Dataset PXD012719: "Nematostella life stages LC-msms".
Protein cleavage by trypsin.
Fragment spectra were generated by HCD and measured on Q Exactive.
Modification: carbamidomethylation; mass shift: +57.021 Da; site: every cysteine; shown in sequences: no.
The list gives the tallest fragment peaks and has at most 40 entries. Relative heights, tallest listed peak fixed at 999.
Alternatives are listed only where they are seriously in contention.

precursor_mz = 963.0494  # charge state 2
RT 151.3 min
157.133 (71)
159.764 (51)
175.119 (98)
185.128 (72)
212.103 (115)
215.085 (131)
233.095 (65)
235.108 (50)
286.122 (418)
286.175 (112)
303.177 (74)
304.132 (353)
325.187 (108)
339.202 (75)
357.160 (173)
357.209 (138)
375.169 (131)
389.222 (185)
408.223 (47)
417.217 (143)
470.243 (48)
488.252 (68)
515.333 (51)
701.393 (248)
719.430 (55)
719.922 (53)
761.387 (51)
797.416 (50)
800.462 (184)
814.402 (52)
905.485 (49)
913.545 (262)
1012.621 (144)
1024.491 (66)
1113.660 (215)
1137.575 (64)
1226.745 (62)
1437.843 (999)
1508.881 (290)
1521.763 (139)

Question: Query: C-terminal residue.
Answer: That is arginine (R).

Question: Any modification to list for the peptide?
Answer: The answer is no.

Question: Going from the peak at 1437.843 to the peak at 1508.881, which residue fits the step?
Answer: The interval measures 71.038 and matches alanine (A), residue mass 71.037.

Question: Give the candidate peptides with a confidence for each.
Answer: MTAIAPNLTVLVGELVGAR (near certain)

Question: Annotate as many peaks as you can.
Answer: 1437.843 y14+; 286.122 b3-H2O+; 304.132 b3+; 1508.881 y15+; 913.545 y9+; 701.393 y7+; 1113.660 y11+; 389.222 a4+; 800.462 y8+; 1012.621 y10+; 417.217 b4+; 215.085 b2-H2O+; 212.103 int. PN; 286.175 int. TAI; 325.187 int. PNL; 175.119 y1+; 303.177 y3+; 185.128 int. AI; 157.133 int. AI-CO; 488.252 b5+; 233.095 b2+; 1226.745 y12+; 719.430 y14++; 515.333 y5+; 470.243 b5-H2O+

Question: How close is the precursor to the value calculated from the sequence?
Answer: Against the calculated m/z of 963.0481, the error is +1.4 ppm.

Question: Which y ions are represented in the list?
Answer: y1, y3, y5, y7, y8, y9, y10, y11, y12, y14 and y15.

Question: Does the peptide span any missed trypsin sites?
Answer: It has none.

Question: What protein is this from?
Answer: Nucleolar protein 58 (NEMVEDRAFT_v1g238448, A7RI45), residues 280 to 298.